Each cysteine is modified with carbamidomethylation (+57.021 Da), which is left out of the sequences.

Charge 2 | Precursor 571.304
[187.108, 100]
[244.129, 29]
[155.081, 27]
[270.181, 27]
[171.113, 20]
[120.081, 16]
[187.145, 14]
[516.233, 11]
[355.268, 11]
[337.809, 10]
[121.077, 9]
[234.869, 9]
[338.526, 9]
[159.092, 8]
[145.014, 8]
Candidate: IGVIGWGSQGPA, probability 90%
Mods: none; Molecular formula: C52H80N14O15; Monoisotopic mass: 1140.5928 Da; Intensity explained: 69%; Backbone bonds with an ion: 4 of 11; Observed mass: 1140.593 Da; Peptide ends: one end was not made by the enzyme; Order not fixed by the main ion series: I1-G2, I4-Q9, P11-A12
Ions assigned:
ion	m/z
internal GP	155.081
immonium W	159.092
b2	171.113
y2	187.108
y3	244.129
b3	270.181

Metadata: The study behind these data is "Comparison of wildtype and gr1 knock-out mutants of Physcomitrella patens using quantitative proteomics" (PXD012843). The sample material stems from Physcomitrium patens. Digestion: trypsin. Run on Q Exactive, fragmented with HCD.